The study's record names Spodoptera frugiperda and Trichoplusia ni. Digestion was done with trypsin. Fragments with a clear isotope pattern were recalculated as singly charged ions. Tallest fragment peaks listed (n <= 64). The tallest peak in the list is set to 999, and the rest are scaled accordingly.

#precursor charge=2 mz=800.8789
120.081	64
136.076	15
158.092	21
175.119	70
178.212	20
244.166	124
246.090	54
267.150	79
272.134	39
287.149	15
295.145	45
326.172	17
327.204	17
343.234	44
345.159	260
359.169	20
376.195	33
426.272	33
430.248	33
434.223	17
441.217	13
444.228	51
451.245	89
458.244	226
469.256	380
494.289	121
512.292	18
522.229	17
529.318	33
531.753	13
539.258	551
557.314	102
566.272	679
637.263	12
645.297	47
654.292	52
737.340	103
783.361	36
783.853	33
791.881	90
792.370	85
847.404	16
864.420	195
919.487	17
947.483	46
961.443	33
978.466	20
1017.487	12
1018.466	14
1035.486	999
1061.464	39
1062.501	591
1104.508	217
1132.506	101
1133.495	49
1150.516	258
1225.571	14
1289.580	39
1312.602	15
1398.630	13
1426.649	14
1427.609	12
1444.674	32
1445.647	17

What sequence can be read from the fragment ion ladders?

The precursor m/z of 800.8789 at charge 2+ translates to a neutral mass of 1599.743 Da.

y series from the C-terminal end, starting value H2O + H+ (19.018):
y1 175.119: +156.101 = R
y? 376.195: +201.076 = possibly N + S
y? 539.258: +163.063 = Y
y? 654.292: +115.034 = D
y? 864.420: +210.128 = possibly L/I + P
y? 978.466: +114.046 = N
y? 1035.486: +57.020 = G
y? 1150.516: +115.030 = tentatively D
Intact peptide (MH+) less the final y ion: 450.23 = a gap, not read here

Series: b; read from: N-terminus; start: a proton (1.007):
b2 295.145: +294.138 = tentatively F + F
b3 451.245: +156.100 = R
b4 566.272: +115.027 = tentatively D
b6 737.340: +171.068 = possibly G + N
b8 947.483: +210.143 = possibly L/I + P
b9 1062.501: +115.018 = D
b10 1225.571: +163.070 = Y
b11 1312.602: +87.031 = S
b? 1426.649: +114.047 = tentatively N, or G + G
From the last b ion to the whole peptide (MH+ - H2O): 156.09 = R

So far the sequence reads <294.138>R<115.027>GN<210.143>DYS<114.047>R, with masses in place of the unread parts.

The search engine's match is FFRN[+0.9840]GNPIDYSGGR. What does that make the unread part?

- FF: calculated 294.137, observed 294.138
- N[+0.9840]: calculated 115.027, observed 115.027
- PI: calculated 210.137, observed 210.143
- GG: calculated 114.043, observed 114.047
Whole peptide: calculated 1599.743 Da, measured 1599.743.

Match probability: 0.99
Peak annotations: 175.119 y1; 376.195 y4; 539.258 y5; 654.292 y6; 864.420 y8; 978.466 y9; 1035.486 y10; 1150.516 y11; 295.145 b2; 451.245 b3; 566.272 b4; 737.340 b6; 947.483 b8; 1062.501 b9; 531.753 b9 2+; 1225.571 b10; 1312.602 b11; 1426.649 b13; 158.092 y1-NH3; 272.134 y3-NH3; 359.169 y4-NH3; 522.229 y5-NH3; 637.263 y6-NH3; 847.404 y8-NH3; 961.443 y9-NH3; 1017.487 y10-H2O; 1018.466 y10-NH3; 1132.506 y11-H2O; 1133.495 y11-NH3; 1289.580 y12-NH3; 645.297 y12-NH3 2+; 434.223 b3-NH3; 267.150 a2; 791.881 precursor-H2O 2+; 792.370 precursor-NH3 2+; 326.172 PID internal; 120.081 F immonium; 136.076 Y immonium